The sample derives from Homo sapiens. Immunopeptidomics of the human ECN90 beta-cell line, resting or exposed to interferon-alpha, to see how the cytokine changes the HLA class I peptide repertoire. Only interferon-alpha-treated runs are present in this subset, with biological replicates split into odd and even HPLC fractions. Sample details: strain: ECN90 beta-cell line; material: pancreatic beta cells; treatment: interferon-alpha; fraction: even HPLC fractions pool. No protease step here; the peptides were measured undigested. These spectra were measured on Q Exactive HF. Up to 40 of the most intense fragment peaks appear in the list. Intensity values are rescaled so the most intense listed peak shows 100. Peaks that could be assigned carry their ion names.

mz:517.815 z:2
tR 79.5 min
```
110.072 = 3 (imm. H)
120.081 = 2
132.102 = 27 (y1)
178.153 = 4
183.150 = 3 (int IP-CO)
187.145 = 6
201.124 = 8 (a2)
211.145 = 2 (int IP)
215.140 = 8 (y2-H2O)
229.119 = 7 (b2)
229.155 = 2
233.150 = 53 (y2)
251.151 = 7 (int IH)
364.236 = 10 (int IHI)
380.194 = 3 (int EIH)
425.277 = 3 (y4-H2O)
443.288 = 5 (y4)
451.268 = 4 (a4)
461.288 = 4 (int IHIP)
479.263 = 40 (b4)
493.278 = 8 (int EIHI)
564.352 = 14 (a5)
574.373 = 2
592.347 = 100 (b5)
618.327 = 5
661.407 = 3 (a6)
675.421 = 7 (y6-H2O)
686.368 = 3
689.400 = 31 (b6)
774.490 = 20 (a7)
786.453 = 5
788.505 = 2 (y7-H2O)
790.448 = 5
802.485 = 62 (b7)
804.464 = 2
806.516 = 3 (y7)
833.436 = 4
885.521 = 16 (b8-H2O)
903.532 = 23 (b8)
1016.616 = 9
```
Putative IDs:
1. VEIHIPITL [secure]
PTMs: none | Elemental formula: C49H83N11O13 | Matched intensity: 91% | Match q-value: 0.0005 | Residues the ladder does not order: V1-E2, I3-H4